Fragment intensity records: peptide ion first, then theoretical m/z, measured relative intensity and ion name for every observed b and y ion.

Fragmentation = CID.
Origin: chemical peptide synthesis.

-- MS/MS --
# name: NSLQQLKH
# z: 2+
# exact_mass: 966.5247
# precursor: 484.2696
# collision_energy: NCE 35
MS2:
(156.077) 100 (y1+)
(427.248) 70 (y7++)
(383.732) 56 (y6++)
(684.367) 50 (b6+)
(812.462) 44 (b7+)
(653.373) 37 (y5+)
(766.457) 35 (y6+)
(315.166) 30 (b3+)
(525.314) 23 (y4+)
(284.172) 16 (y2+)
(397.256) 16 (y3+)
(443.225) 15 (b4+)
(202.082) 14 (b2+)
(571.283) 11 (b5+)
(406.735) 9 (b7++)
(327.190) 3 (y5++)
(853.489) 2 (y7+)

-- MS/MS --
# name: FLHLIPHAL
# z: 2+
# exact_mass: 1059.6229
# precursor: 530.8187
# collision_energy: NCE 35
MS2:
(400.742) 100 (y7++)
(465.271) 60 (b8++)
(429.753) 32 (b7++)
(437.251) 32 (y4+)
(624.387) 22 (b5+)
(398.219) 21 (b3+)
(511.303) 16 (b4+)
(663.419) 16 (y6+)
(550.335) 14 (y5+)
(800.478) 8 (y7+)
(457.285) 7 (y8++)
(340.198) 6 (y3+)
(858.498) 5 (b7+)
(203.139) 3 (y2+)
(261.160) 2 (b2+)
(929.536) 2 (b8+)
(721.440) 1 (b6+)

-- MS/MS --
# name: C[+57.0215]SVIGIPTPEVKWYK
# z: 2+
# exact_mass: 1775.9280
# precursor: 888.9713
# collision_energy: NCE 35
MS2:
(1147.615) 100 (y9+)
(1317.720) 18 (y11+)
(630.328) 8 (b6+)
(949.514) 6 (y7+)
(347.138) 5 (b3+)
(517.244) 4 (b5+)
(715.906) 4 (y12++)
(1260.699) 4 (y10+)
(1430.804) 4 (y12+)
(624.350) 3 (y4+)
(723.419) 3 (y5+)
(765.440) 3 (y13++)
(460.222) 2 (b4+)
(496.255) 2 (y3+)
(574.311) 2 (y9++)
(659.364) 2 (y11++)
(815.919) 2 (b14++)
(828.428) 2 (b8+)
(1050.562) 2 (y8+)
(734.387) 1 (b13++)
(808.956) 1 (y14++)
(852.461) 1 (y6+)
(1054.524) 1 (b10+)
(1153.592) 1 (b11+)
(1467.766) 1 (b13+)
(1630.830) 1 (b14+)

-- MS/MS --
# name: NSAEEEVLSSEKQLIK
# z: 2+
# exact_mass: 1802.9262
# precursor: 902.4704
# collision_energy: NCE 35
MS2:
(758.477) 100 (y6+)
(766.414) 90 (y13++)
(845.509) 90 (y7+)
(932.541) 80 (y8+)
(1045.625) 70 (y9+)
(759.316) 45 (b7+)
(829.418) 45 (b15++)
(1144.694) 40 (y10+)
(1046.464) 30 (b10+)
(801.933) 25 (y14++)
(872.400) 25 (b8+)
(1273.736) 25 (y11+)
(629.434) 20 (y5+)
(716.334) 20 (b13++)
(772.876) 20 (b14++)
(1175.506) 20 (b11+)
(1544.744) 20 (b14+)
(1657.828) 20 (b15+)
(701.893) 15 (y12++)
(1402.779) 15 (y12+)
(1431.660) 15 (b13+)
(373.281) 10 (y3+)
(501.340) 10 (y4+)
(531.205) 10 (b5+)
(660.247) 10 (b6+)
(1303.601) 10 (b12+)
(652.304) 5 (b12++)
(959.432) 5 (b9+)

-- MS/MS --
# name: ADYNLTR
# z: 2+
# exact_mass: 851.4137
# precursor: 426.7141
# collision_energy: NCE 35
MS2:
(276.167) 100 (y2+)
(666.357) 98 (y5+)
(187.071) 58 (b2+)
(577.262) 56 (b5+)
(503.294) 45 (y4+)
(333.682) 42 (y5++)
(389.251) 40 (y3+)
(391.196) 18 (y6++)
(175.119) 17 (y1+)
(350.135) 14 (b3+)
(464.178) 11 (b4+)
(678.309) 7 (b6+)
(781.384) 7 (y6+)

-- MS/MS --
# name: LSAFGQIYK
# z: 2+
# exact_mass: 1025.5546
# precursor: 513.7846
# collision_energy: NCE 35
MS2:
(826.446) 100 (y7+)
(608.340) 51 (y5+)
(755.409) 51 (y6+)
(913.478) 24 (y8+)
(201.123) 21 (b2+)
(413.727) 13 (y7++)
(310.176) 12 (y2+)
(419.229) 10 (b4+)
(880.456) 8 (b8+)
(717.393) 7 (b7+)
(272.160) 5 (b3+)
(423.260) 5 (y3+)
(551.319) 5 (y4+)
(457.243) 4 (y8++)
(604.309) 2 (b6+)
(476.250) 1 (b5+)

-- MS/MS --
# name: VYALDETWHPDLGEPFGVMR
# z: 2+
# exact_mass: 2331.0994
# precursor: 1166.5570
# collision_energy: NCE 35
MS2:
(1217.598) 100 (y11+)
(1117.023) 51 (y19++)
(1115.516) 47 (b9+)
(1005.519) 27 (y9+)
(706.370) 23 (y6+)
(1354.657) 23 (y12+)
(892.435) 11 (y8+)
(1626.743) 10 (b14+)
(1327.595) 9 (b11+)
(1540.737) 7 (y13+)
(978.457) 6 (b8+)
(1440.679) 5 (b12+)
(1641.784) 5 (y14+)
(885.917) 4 (y15++)
(821.396) 3 (y14++)
(835.413) 3 (y7+)
(943.431) 3 (y16++)
(1120.546) 3 (y10+)
(792.377) 2 (b7+)
(999.973) 2 (y17++)
(1497.701) 2 (b13+)
(1770.827) 2 (y15+)
(462.249) 1 (y4+)
(562.287) 1 (b5+)
(749.354) 1 (b13++)
(770.872) 1 (y13++)

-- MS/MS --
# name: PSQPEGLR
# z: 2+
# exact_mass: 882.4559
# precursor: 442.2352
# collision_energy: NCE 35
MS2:
(571.320) 100 (y5+)
(699.378) 22 (y6+)
(313.151) 15 (b3+)
(786.410) 14 (y7+)
(345.224) 8 (y3+)
(185.092) 7 (b2+)
(175.119) 5 (y1+)
(350.193) 3 (y6++)
(286.164) 2 (y5++)
(410.203) 2 (b4+)
(474.267) 2 (y4+)
(539.246) 2 (b5+)
(709.352) 2 (b7+)

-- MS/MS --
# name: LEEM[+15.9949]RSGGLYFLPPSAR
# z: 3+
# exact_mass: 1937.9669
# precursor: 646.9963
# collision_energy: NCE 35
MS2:
(706.848) 100 (b12++)
(527.294) 98 (y5+)
(576.771) 21 (b10++)
(640.378) 18 (y6+)
(787.446) 15 (y7+)
(264.150) 9 (y5++)
(848.927) 8 (y15++)
(430.241) 6 (y4+)
(989.472) 5 (b9+)
(675.313) 4 (b5+)
(1412.688) 4 (b12+)
(475.758) 3 (y8++)
(495.240) 3 (b9++)
(632.838) 3 (y12++)
(650.306) 3 (b11++)
(755.374) 3 (b13++)
(950.509) 3 (y8+)
(320.692) 2 (y6++)
(784.406) 2 (y14++)
(913.449) 2 (y16++)
(1152.535) 2 (b10+)
(1299.604) 2 (b11+)
(710.888) 1 (y13++)
(819.367) 1 (b7+)
(876.388) 1 (b8+)

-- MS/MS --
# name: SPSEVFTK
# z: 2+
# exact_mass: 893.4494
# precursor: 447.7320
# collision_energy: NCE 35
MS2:
(404.216) 100 (y7++)
(710.372) 79 (y6+)
(185.092) 40 (b2+)
(494.297) 21 (y4+)
(395.229) 19 (y3+)
(623.340) 12 (y5+)
(355.690) 11 (y6++)
(248.160) 7 (y2+)
(401.167) 7 (b4+)
(500.235) 6 (b5+)
(807.425) 4 (y7+)
(272.124) 3 (b3+)
(647.304) 3 (b6+)
(748.351) 3 (b7+)
(147.113) 2 (y1+)

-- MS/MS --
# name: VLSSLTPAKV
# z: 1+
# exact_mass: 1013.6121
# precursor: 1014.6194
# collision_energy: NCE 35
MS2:
(414.271) 100 (y4+)
(915.551) 33 (y9+)
(515.319) 26 (y5+)
(802.467) 26 (y8+)
(897.540) 18 (b9+)
(715.435) 15 (y7+)
(601.356) 10 (b6+)
(769.445) 9 (b8+)
(500.308) 6 (b5+)
(698.408) 4 (b7+)
(300.192) 2 (b3+)
(387.224) 1 (b4+)

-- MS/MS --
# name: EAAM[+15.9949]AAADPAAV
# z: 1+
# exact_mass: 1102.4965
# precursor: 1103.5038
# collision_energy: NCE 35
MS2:
(986.425) 100 (b11+)
(747.298) 72 (b8+)
(915.388) 37 (b10+)
(543.277) 23 (y6+)
(472.240) 19 (y5+)
(614.314) 18 (y7+)
(632.271) 13 (b7+)
(561.234) 11 (b6+)
(685.352) 4 (y8+)
(832.387) 4 (y9+)
(903.424) 4 (y10+)
(357.213) 3 (y4+)
(844.351) 3 (b9+)
(419.159) 2 (b4+)
(490.197) 2 (b5+)

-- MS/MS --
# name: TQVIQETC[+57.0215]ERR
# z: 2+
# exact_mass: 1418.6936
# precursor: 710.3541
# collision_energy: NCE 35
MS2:
(329.182) 100 (b3+)
(230.114) 98 (b2+)
(331.220) 97 (y2+)
(1245.589) 79 (b10+)
(595.801) 62 (y9++)
(721.341) 44 (y5+)
(546.267) 35 (y8++)
(659.830) 35 (y10++)
(1089.488) 29 (b9+)
(442.266) 22 (b4+)
(699.367) 21 (b6+)
(489.725) 17 (y7++)
(978.442) 16 (y7+)
(570.325) 14 (b5+)
(620.293) 14 (y4+)
(1091.526) 14 (y8+)
(850.384) 13 (y6+)
(960.445) 13 (b8+)
(460.263) 10 (y3+)
(361.174) 8 (y5++)
(800.415) 8 (b7+)
(425.695) 6 (y6++)
(623.298) 6 (b10++)
(1190.595) 6 (y9+)